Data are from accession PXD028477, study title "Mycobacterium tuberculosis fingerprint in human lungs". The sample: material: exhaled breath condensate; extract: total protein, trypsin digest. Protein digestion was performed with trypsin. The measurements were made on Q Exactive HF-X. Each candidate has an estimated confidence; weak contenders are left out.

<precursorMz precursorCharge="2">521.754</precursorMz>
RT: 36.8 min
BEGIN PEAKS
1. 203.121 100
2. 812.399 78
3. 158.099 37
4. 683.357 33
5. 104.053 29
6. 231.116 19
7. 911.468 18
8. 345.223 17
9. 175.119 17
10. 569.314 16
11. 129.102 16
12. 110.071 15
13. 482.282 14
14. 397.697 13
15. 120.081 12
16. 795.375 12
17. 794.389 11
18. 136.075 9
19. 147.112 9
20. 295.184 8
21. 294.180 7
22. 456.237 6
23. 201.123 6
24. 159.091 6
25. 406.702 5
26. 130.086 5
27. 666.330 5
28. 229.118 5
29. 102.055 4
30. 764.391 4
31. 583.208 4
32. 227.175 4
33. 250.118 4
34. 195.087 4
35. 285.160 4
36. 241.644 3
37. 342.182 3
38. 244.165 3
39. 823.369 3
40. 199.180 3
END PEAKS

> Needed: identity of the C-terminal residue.
Arginine [R].

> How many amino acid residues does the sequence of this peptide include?
The peptide is 9 residues long.

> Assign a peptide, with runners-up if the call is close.
1) MVENSHGLR [90%]

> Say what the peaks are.
m/z 102.055: imm(E)
m/z 104.053: imm(M)
m/z 110.071: imm(H)
m/z 175.119: y1
m/z 195.087: int HG
m/z 201.123: int VE-28
m/z 203.121: a2
m/z 229.118: int VE
m/z 231.116: b2
m/z 241.644: y4^2
m/z 285.160: y5^2
m/z 342.182: y6^2
m/z 345.223: y3
m/z 397.697: y7-18^2
m/z 406.702: y7^2
m/z 456.237: y8^2
m/z 482.282: y4
m/z 569.314: y5
m/z 666.330: y6-17
m/z 683.357: y6
m/z 794.389: y7-18
m/z 795.375: y7-17
m/z 812.399: y7
m/z 911.468: y8

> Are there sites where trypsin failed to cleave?
Zero.

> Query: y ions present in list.
y1, y3, y4, y5, y6, y7 and y8.

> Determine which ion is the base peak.
m/z 203.121 is due to a2, that is, the first 2 residues (MV), charge 1+, minus CO.

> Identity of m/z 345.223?
That's y3 at m/z 345.223, in other words the last 3 residues (GLR), charge 1+.